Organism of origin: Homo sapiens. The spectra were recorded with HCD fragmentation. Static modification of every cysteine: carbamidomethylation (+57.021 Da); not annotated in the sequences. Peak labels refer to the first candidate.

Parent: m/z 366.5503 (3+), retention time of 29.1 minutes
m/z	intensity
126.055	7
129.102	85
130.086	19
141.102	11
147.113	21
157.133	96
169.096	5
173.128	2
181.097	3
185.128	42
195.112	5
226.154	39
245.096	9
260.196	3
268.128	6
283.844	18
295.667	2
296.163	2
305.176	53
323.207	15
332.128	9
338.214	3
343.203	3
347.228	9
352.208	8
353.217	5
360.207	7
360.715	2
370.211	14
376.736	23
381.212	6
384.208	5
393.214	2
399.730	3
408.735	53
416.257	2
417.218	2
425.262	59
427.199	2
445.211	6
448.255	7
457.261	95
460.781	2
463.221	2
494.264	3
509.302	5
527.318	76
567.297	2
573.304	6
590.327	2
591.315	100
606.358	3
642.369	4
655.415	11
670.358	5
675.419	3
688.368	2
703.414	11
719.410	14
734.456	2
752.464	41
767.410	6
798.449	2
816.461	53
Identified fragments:
y1-H2O: 129.102
y1-NH3: 130.086
int AP-CO: 141.102
y1: 147.113
a2: 157.133
int AP: 169.096
b2: 185.128
int PP: 195.112
int PK: 226.154
int PM[Oxidation]: 245.096
y2: 260.196
y5²⁺: 296.163
y8³⁺: 305.176
int PPK: 323.207
int PM[Oxidation]S: 332.128
y3: 347.228
y6²⁺: 360.207
y7-CH4SO²⁺: 376.736
y7-H2O²⁺: 399.730
y7²⁺: 408.735
y8-CH4SO²⁺: 425.262
int PM[Oxidation]SL: 445.211
y8-H2O²⁺: 448.255
y8²⁺: 457.261
y4: 494.264
y5-CH4SO: 527.318
int PPKPM[Oxidation]: 567.297
y5-H2O: 573.304
y5: 591.315
y6-CH4SO: 655.415
int PKPM[Oxidation]SL: 670.358
y6: 719.410
y7-CH4SO: 752.464
y7-H2O: 798.449
y7: 816.461
Ranking:
#1 LAPPKPM[Oxidation]SLK	99%
Modified residues: oxidation on M7
Elemental formula: C50H88N12O13S
Share of listed intensity explained: 88%
Cleavages seen: 8 of 9
Neutral mass: 1096.629 Da
Order taken from the database: L1-A2